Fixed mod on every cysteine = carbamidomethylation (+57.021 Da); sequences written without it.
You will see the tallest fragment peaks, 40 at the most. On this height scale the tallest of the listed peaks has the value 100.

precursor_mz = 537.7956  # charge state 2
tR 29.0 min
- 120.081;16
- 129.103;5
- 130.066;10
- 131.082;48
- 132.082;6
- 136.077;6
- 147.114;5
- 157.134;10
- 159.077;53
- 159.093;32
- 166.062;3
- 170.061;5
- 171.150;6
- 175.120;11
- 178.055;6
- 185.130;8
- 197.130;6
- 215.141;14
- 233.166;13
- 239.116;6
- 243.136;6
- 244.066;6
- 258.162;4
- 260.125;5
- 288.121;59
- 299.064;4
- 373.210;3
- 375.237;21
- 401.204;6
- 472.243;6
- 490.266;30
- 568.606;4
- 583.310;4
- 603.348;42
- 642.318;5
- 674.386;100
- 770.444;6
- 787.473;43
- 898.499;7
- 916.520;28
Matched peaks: y1 at 175.120, y4 at 490.266, y5 at 603.348, y6 at 674.386, y7 at 787.473, y8 at 916.520, b2 at 159.077, b3 at 288.121, b4 at 401.204, b5 at 472.243, y7-NH3 at 770.444, y8-H2O at 898.499, a2 at 131.082, a3 at 260.125, a4 at 373.210, internal-IA-CO at 157.134, internal-IA at 185.130, internal-EI-CO at 215.141, internal-EI at 243.136
Candidates, best first:
1. GTEIAIIDSR (weak)
2. GETIAIIDSR (very weak)
These differ by one swap of neighbours.
Measured neutral mass: 1073.577 Da

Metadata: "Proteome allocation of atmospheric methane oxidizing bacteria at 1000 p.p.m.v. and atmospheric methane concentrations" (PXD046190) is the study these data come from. The study covers Methylocystis rosea SV97 and Methylocapsa palsarum. Sample details: strain: MG08; material: cells from filter culture. Digestion: trypsin. Instrument: Orbitrap Exploris 480, HCD.